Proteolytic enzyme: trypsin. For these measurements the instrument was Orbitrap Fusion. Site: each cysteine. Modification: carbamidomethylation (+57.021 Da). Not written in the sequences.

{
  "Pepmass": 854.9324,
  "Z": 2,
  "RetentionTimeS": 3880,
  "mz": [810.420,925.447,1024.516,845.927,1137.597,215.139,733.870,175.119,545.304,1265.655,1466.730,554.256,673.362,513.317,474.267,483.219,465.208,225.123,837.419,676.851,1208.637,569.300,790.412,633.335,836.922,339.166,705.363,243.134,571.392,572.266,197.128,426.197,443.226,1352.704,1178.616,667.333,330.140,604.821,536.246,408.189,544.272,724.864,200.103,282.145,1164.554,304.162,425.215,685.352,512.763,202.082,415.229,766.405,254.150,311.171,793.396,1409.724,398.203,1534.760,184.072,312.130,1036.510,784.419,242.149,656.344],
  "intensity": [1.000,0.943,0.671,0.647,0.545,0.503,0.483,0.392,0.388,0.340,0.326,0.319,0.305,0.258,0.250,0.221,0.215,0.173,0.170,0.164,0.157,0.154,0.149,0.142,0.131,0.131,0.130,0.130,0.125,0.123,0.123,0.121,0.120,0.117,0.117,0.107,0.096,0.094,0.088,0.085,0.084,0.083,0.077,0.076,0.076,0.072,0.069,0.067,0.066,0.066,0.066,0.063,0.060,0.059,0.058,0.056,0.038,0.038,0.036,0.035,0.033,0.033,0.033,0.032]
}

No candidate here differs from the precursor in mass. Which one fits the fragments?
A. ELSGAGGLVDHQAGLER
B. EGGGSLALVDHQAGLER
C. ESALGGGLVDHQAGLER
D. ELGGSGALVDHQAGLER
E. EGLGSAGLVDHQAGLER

D, peptide ELGGSGALVDHQAGLER. Matched b and y ions per candidate: 21 for A, 20 for B, 18 for C, 29 for D and 24 for E.

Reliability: confident, 99%
Ions assigned:
810.420,y7+
925.447,y8+
1024.516,y9+
845.927,precursor-H2O++
1137.597,y10+
215.139,a2+
733.870,y15++
175.119,y1+
545.304,y5+
1265.655,y12+
1466.730,y15+
554.256,b7-H2O+
673.362,y6+
474.267,y4+
483.219,b6-H2O+
225.123,b2-H2O+
676.851,y13++
1208.637,y11+
569.300,y10++
790.412,y16++
633.335,y12++
339.166,b4-H2O+
705.363,y14++
243.134,b2+
572.266,b7+
426.197,b5-H2O+
1352.704,y13+
667.333,b8-H2O+
604.821,y11++
544.272,a7+
724.864,y15-H2O++
200.103,internal QA
282.145,b3-H2O+
1164.554,b12+
304.162,y2+
685.352,b8+
512.763,y9++
202.082,internal GGS
766.405,b9-H2O+
793.396,y7-NH3+
1409.724,y14+
1534.760,b16+
184.072,internal GGS-H2O
1036.510,b11+
784.419,b9+
242.149,internal GAL
656.344,y6-NH3+